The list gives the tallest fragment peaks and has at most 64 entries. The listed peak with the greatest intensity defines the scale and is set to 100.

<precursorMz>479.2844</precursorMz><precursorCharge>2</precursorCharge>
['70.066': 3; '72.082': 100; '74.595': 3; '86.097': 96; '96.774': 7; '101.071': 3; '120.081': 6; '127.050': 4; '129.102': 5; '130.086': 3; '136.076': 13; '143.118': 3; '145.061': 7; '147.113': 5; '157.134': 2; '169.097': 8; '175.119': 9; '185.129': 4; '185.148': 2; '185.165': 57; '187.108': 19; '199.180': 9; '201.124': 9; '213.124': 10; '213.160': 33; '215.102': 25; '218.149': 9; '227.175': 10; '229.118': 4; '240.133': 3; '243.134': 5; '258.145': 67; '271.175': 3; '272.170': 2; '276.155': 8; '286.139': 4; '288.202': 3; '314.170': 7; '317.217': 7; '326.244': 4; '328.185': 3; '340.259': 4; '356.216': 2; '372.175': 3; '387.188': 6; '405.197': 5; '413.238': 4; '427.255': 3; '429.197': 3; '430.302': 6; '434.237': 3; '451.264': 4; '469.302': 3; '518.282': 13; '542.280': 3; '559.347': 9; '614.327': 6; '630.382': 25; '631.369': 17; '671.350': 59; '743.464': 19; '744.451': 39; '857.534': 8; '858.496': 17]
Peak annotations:
- imm(V), 72.082
- imm(L/I), 86.097
- int. IV-CO, 185.165
- int. IV, 213.160
- y6, 630.382
- b2, 215.102
- a2, 187.108
- y7, 743.464
- y8, 858.496
- y2, 218.149
- y5, 559.347
- y2-NH3, 201.124
- y3, 317.217
- int. LAE, 314.170
- y4, 430.302
- y1, 147.113
- y1-H2O, 129.102
- int. EI, 243.134
- int. DL, 229.118
- int. AEIV, 413.238
- int. LA, 185.129
- int. LAEI, 427.255
- int. DLAE, 429.197
- b3, 328.185
- y1-NH3, 130.086
- int. LA-CO, 157.134
Peptide: VDLAEIVAK
Probability correct: 0.99
Mods: none | Chemical formula: C43H76N10O14 | Calculated monoisotopic mass: 956.5542 Da | Mass error: -0.0 ppm | Bonds covered: 8 of 8 | Measured neutral mass: 956.554 Da | Cleavage: one end was not made by the enzyme

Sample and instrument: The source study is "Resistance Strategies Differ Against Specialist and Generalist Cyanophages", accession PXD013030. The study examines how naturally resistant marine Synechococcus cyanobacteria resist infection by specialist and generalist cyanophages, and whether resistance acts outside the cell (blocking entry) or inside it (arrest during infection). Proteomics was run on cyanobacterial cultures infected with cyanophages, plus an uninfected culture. The sample: organism: Synechococcus; treatment: cyanophage infection. Proteolysis: trypsin. Fragmentation: HCD; instrument: Q Exactive.